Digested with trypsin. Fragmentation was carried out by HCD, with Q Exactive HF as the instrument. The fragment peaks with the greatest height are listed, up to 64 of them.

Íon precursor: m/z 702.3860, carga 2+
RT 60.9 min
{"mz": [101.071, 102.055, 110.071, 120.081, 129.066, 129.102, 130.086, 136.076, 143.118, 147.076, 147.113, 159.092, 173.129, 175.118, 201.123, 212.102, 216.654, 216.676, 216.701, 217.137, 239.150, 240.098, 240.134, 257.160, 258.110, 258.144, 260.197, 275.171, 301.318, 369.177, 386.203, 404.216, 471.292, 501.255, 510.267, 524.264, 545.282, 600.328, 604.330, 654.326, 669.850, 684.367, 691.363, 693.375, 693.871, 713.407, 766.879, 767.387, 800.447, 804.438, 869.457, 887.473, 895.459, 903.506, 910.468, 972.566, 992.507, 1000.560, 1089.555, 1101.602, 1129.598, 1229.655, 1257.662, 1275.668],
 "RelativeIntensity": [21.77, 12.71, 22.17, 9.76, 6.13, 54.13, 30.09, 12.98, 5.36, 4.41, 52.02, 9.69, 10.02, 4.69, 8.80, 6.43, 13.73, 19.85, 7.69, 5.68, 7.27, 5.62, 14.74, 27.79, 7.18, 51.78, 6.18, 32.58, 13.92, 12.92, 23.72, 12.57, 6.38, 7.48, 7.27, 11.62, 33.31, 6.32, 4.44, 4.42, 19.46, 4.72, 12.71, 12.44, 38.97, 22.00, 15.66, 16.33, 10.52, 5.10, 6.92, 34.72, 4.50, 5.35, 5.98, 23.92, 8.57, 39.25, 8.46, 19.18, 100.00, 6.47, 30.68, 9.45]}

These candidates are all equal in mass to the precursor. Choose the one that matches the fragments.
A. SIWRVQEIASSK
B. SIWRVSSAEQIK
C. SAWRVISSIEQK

The answer is C. Count the b and y ions that match: 3 for A, 5 for B and 15 for C.

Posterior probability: 99%
Interpreted peaks:
ion	m/z
y1	147.11
y2	275.17
y3	404.22
y5	604.33
y6	691.36
y7	804.44
y8	903.51
b4	501.26
b5	600.33
b6	713.41
b7	800.45
b8	887.47
b9	1000.56
b10	1129.60
b11	1257.66
y1-H2O	129.10
y1-NH3	130.09
y2-H2O	257.16
y2-NH3	258.14
y3-H2O	386.20
b8-H2O	869.46
a9	972.57
a10	1101.60
a11	1229.66
p-H2O^2	693.38
p-NH3^2	693.87
internal-IS-CO	173.13
internal-IS	201.12
internal-EQ-H2O	240.10
internal-EQ	258.11
imm. Q	101.07
imm. E	102.06
imm. W	159.09